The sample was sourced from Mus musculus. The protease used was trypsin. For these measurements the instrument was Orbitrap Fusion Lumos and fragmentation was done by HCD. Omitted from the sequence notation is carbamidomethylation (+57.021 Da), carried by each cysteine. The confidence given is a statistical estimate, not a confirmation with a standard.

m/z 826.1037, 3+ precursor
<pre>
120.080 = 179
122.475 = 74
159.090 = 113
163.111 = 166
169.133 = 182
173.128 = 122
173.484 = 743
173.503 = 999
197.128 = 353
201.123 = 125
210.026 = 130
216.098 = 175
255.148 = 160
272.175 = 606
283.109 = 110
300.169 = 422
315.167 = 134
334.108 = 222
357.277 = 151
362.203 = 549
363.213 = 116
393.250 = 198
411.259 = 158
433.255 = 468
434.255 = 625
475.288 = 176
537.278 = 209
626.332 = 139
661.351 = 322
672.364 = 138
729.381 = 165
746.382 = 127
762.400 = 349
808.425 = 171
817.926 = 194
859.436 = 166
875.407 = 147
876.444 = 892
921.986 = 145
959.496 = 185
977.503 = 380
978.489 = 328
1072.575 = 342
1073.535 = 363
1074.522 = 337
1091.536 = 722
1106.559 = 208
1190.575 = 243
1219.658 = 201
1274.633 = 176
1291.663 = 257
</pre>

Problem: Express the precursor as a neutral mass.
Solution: That works out to 2475.289 Da: (m/z − 1.00728) × 3.

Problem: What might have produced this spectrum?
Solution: WILQMGFPVITVNTNTGEISQK - 99%

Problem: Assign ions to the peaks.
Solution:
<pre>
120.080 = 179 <immonium F>
122.475 = 74 <unknown>
159.090 = 113 <immonium W>
163.111 = 166 <unknown>
169.133 = 182 <internal-PV-CO>
173.128 = 122 <internal-TV-CO>
173.484 = 743 <unknown>
173.503 = 999 <unknown>
197.128 = 353 <internal-PV>
201.123 = 125 <internal-TV>
210.026 = 130 <unknown>
216.098 = 175 <internal-NT>
255.148 = 160 <unknown>
272.175 = 606 <a2+>
283.109 = 110 <unknown>
300.169 = 422 <b2+>
315.167 = 134 <internal-TVN>
334.108 = 222 <unknown>
357.277 = 151 <unknown>
362.203 = 549 <y3+>
363.213 = 116 <unknown>
393.250 = 198 <unknown>
411.259 = 158 <internal-PVIT>
433.255 = 468 <unknown>
434.255 = 625 <unknown>
475.288 = 176 <y4+>
537.278 = 209 <unknown>
626.332 = 139 <unknown>
661.351 = 322 <y6+>
672.364 = 138 <b5+>
729.381 = 165 <b6+>
746.382 = 127 <unknown>
762.400 = 349 <y7+>
808.425 = 171 <unknown>
817.926 = 194 <unknown>
859.436 = 166 <unknown>
875.407 = 147 <unknown>
876.444 = 892 <b7+>
921.986 = 145 <unknown>
959.496 = 185 <y9-H2O+>
977.503 = 380 <y9+>
978.489 = 328 <unknown>
1072.575 = 342 <b9+>
1073.535 = 363 <y10-H2O+>
1074.522 = 337 <y10-NH3+>
1091.536 = 722 <y10+>
1106.559 = 208 <unknown>
1190.575 = 243 <unknown>
1219.658 = 201 <unknown>
1274.633 = 176 <y12-NH3+>
1291.663 = 257 <y12+>
</pre>

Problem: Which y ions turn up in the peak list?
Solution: y3, y4, y6, y7, y9, y10 and y12.

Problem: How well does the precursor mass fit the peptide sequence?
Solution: The deviation from the calculated m/z of 826.1017 is +2.5 ppm.

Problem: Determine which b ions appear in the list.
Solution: b2, b5, b6, b7 and b9.